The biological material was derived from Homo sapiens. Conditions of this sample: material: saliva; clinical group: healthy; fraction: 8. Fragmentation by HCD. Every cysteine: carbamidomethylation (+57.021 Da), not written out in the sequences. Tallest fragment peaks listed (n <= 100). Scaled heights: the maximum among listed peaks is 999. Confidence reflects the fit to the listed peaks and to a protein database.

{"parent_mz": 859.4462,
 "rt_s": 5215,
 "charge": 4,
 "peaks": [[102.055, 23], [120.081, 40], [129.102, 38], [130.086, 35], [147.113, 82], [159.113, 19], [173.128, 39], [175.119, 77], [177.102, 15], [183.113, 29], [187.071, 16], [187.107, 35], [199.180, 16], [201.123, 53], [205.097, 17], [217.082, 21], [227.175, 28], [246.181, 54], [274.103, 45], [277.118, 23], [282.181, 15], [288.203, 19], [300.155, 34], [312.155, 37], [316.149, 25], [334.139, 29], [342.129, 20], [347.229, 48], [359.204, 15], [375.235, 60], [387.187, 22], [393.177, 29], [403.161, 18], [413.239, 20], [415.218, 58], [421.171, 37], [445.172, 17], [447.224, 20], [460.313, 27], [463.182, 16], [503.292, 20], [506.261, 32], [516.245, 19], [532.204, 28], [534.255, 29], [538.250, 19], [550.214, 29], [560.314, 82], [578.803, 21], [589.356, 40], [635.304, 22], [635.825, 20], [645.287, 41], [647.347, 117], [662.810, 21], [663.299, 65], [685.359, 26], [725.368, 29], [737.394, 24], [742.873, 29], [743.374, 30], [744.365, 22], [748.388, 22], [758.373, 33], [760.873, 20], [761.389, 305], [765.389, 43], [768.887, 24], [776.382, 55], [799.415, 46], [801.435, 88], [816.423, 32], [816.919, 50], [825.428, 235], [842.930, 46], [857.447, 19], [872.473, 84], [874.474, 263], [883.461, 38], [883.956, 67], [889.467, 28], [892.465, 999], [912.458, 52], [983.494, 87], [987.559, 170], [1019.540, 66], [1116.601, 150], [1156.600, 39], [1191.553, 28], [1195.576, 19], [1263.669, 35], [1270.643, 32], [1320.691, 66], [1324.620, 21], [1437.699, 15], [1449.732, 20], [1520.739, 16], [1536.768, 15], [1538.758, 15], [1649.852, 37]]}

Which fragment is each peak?
  147.113 y1 +K
  246.181 y2 +V
  347.229 y3 +T
  460.313 y4 +L
  589.356 y5 +E
  801.435 y7 +PD
  872.473 y8 +A
  1019.540 y9 +F
  1156.600 y10 +H
  578.803 y10²⁺
  1270.643 y11 +N
  635.825 y11²⁺
  685.359 y12²⁺ +V
  742.873 y13²⁺ +D
  799.415 y14²⁺ +L
  842.930 y15²⁺ +S
  892.465 y16²⁺ +V
  647.347 y17³⁺ +R
  129.102 y1-H2O
  130.086 y1-NH3
  883.461 y16-H2O²⁺
  883.956 y16-NH3²⁺
  159.113 internal VS-CO
  173.128 internal SL-CO
  183.113 internal SL-H2O
  187.071 internal AD
  187.107 internal VS
  201.123 internal SL
  217.082 internal SE
  316.149 internal VSE
  342.129 internal PDE
  415.218 internal VSLD
  102.055 Imm-E
  120.081 Imm-F
  743.374 y13²⁺ iso1

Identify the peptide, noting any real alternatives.
SGVSEIRHTADRWRVSLDVNHFAPDELTVK
Confidence in the match: 99%
Next best: none